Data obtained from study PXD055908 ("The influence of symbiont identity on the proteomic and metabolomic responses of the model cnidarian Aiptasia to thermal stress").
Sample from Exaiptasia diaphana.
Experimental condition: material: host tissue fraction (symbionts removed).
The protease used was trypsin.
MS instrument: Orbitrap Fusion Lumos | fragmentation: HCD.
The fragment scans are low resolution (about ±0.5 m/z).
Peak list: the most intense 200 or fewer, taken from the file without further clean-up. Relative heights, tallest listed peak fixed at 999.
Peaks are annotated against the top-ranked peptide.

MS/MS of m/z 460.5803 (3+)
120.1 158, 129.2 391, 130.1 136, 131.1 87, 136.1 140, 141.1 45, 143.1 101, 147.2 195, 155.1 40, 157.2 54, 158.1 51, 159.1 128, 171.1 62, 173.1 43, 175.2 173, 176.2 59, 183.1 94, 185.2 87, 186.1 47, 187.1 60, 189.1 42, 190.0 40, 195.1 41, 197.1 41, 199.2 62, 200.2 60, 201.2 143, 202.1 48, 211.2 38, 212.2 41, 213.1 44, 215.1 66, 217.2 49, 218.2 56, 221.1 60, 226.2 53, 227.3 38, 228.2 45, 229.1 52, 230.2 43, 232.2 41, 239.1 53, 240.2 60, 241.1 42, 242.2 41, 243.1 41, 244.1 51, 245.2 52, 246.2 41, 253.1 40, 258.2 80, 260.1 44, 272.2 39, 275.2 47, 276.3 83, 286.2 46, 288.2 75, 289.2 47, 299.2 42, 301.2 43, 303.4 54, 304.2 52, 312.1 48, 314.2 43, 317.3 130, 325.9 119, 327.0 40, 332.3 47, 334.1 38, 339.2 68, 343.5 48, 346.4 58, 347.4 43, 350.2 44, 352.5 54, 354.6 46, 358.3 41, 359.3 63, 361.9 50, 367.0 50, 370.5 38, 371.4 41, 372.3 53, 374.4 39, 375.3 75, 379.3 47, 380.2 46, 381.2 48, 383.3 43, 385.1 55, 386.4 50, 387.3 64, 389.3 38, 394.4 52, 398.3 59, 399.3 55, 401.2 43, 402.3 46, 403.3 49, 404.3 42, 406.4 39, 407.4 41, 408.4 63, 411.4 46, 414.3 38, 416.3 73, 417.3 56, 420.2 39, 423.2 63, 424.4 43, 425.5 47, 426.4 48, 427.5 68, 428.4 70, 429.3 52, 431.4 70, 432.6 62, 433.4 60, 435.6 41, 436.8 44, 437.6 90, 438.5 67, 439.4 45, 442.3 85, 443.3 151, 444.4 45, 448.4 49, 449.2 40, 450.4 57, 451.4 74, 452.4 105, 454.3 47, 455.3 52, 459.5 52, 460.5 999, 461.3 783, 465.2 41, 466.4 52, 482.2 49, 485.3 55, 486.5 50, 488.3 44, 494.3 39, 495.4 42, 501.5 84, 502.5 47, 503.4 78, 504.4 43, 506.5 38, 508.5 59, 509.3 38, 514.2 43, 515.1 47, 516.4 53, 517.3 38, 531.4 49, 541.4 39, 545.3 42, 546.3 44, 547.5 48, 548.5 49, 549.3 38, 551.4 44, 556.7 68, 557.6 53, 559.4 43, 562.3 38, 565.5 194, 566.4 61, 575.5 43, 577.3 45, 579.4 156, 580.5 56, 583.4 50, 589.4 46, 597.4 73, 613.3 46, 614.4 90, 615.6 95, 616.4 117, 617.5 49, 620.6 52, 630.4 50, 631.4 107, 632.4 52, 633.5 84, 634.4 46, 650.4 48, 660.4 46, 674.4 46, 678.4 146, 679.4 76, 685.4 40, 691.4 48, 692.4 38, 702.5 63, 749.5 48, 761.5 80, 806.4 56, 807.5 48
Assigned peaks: y1 = 147.2, y2 = 276.3, y5 = 631.4, y6 = 702.5, b2 = 213.1, b3 = 350.2, b4 = 465.2, b5 = 579.4, b6 = 678.4, b7 = 749.5, y1-H2O = 129.2, b5 13C = 580.5, y5 13C = 632.4, b6 13C = 679.4
Plausible peptides:
1. LVHDNVAQQVEK, probability 99%
Modified residues: none
Formula: C59H98N18O20
Calculated monoisotopic mass: 1378.7205 Da
Error: -1.0 ppm
Backbone bonds with an ion: 8 of 11
Protein match: Dual serine/threonine and tyrosine protein kinase (A0A913WNS7)
Residues: 428-439
Protein's organism: Exaiptasia diaphana
Residues the ladder does not order: L1-V2, Q8-V10